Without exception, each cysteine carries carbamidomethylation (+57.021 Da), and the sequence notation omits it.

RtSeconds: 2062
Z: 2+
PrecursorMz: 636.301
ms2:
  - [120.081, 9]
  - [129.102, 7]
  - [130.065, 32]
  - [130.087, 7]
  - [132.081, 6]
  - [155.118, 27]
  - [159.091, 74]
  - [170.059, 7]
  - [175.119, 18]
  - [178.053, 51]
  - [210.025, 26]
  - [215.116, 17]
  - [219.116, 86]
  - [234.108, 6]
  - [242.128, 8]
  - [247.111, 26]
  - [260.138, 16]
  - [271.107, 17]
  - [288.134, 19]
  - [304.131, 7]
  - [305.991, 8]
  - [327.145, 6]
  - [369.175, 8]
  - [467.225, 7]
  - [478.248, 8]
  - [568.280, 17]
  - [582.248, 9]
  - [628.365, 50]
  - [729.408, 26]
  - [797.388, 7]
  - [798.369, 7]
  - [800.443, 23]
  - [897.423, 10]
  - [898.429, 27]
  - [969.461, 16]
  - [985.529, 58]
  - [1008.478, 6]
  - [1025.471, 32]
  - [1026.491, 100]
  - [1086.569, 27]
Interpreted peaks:
219.116 a2
1025.471 y9
247.111 b2
175.119 y1
897.423 y7
582.248 y4
467.225 y3
304.131 b3
1008.478 y9-NH3
Interpretation: M(+15.99)VGATTLDEYR [firm, 99%]
Modifications: oxidation on M1
Monoisotopic mass: 1270.5864 Da
Cleavages seen: 6 of 10
Protein match: Chaperone protein ClpB (clpB, A0A9R0P8C6)
Residues: 313-323
Organism: Amycolatopsis mediterranei
Probable co-eluting peptide: WTGGAATPAEAIK (2+), giving b2 288.134, y6 628.365, y7 729.408, y8 800.443, y11 985.529, y12 1086.569

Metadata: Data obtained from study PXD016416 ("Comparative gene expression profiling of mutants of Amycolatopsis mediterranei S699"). The sample was obtained from Amycolatopsis mediterranei S699. The sample: material: cells. The digest was prepared with trypsin. The measurements were made on Q Exactive.